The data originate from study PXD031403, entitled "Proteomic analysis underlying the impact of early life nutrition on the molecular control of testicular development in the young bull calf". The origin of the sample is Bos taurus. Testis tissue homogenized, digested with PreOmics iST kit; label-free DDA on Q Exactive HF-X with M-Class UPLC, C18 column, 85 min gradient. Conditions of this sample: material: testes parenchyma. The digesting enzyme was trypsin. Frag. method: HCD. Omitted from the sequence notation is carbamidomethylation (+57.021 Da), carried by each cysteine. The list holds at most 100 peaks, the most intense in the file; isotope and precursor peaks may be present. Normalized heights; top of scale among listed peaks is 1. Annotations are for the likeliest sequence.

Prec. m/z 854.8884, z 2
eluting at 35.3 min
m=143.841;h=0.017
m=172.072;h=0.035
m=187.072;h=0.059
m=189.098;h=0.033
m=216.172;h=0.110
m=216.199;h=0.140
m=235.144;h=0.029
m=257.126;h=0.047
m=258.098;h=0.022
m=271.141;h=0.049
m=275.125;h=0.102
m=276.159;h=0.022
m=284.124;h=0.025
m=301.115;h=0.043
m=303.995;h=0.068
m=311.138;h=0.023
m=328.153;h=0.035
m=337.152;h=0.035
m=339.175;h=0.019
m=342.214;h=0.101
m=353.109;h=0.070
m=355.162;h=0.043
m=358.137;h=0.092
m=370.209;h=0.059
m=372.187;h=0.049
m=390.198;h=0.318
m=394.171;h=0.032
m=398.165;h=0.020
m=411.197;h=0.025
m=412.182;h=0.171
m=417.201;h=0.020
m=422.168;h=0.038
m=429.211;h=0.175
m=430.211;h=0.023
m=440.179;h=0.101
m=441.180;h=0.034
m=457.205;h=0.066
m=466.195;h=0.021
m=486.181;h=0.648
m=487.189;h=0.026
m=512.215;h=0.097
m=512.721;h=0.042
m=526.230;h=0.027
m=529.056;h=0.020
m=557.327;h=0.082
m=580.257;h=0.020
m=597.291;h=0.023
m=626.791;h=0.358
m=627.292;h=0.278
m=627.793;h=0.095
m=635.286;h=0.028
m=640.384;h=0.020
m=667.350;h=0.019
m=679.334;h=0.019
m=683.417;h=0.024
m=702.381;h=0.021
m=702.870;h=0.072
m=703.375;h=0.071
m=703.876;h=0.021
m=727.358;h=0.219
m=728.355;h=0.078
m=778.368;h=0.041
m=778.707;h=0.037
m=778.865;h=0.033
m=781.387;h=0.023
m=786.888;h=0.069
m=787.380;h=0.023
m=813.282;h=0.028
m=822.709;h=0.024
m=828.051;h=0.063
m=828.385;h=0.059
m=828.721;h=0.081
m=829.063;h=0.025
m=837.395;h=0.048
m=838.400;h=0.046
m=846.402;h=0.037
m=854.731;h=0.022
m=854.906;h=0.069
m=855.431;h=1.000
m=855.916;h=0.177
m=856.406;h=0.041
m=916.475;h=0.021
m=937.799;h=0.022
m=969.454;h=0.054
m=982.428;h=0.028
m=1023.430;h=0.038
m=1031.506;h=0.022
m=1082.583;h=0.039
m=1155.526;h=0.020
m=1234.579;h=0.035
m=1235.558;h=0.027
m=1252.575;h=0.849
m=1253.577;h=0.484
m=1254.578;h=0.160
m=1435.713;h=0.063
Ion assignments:
  727.358 y7
  969.454 y10
  1155.526 y12
  1252.575 y13
  626.791 y13++
  187.072 b2
  301.115 b3
  358.137 b4
  457.205 b5
  982.428 b11
  1234.579 y13-H2O
  1235.558 y13-NH3
  440.179 b5-NH3
  429.211 a5
  271.141 NGV internal
  284.124 PGE internal
  398.165 PGEN internal
  526.230 PGENGA internal
  430.211 a5 isotope
  441.180 b5-NH3 isotope
  627.292 y13++ isotope
  627.793 y13++ 2nd isotope
  728.355 y7 isotope
  1253.577 y13 isotope
  1254.578 y13 2nd isotope
Candidate: GENGVPGENGAPGPM(+15.99)GPR, strong
Modifications: oxidation on M15 | Formula: C69H109N23O26S | Mass error: -0.7 ppm | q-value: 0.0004 | From protein: Collagen type III alpha 1 chain (COL3A1, Q08E14) | Position in protein: 285-302 | Species: Bos taurus | Order not fixed by the main ion series: G1-E2, G7-E8, N9-A11, P12-R18